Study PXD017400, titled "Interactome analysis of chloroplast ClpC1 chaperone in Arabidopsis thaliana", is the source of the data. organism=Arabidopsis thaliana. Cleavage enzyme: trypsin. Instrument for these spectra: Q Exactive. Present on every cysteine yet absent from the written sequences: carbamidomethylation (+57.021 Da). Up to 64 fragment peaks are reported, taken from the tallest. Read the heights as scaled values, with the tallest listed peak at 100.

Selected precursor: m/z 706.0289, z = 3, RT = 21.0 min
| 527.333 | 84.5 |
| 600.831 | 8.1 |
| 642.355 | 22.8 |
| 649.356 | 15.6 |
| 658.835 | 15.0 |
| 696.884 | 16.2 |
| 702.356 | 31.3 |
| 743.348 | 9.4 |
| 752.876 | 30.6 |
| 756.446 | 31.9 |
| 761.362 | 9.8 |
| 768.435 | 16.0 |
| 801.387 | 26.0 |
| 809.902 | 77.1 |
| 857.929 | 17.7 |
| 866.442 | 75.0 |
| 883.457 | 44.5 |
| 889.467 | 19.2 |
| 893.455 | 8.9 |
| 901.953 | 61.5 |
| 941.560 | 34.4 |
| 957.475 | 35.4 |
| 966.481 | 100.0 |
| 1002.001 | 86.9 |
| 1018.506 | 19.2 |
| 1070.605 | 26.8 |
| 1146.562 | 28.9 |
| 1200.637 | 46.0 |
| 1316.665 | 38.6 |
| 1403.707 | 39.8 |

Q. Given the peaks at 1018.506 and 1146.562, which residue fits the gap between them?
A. The distance between the peaks is 128.056, which fits the residue mass of glutamine (Q), 128.059.

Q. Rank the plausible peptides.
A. IAEALNTSGLQEKQDELEK, 0.99

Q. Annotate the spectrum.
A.
966.481	y17 2+
1002.001	y18 2+
809.902	y14 2+
866.442	y15 2+
901.953	y16 2+
1403.707	y12
1316.665	y11
957.475	y17-H2O 2+
702.356	y12 2+
752.876	y13 2+
1146.562	y9
801.387	y14-NH3 2+
1018.506	y8
889.467	y7
857.929	y15-NH3 2+
658.835	y11 2+
761.362	y6
743.348	y6-H2O
893.455	y16-NH3 2+

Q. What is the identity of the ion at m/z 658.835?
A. The peak at m/z 658.835 is assigned to y11 2+, which represents the last 11 residues (GLQEKQDELEK), charge 2+.

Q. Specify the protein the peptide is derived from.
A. Acetyl-coenzyme A carboxylase carboxyl transferase subunit alpha, chloroplastic (CAC3, Q9LD43), residues 710 to 728 (not unique: other genes encoding it, 2).

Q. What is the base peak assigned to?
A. m/z 966.481 represents y17 2+, namely the last 17 residues (EALNTSGLQEKQDELEK), charge 2+.

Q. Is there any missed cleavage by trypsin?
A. missed=1; after K13.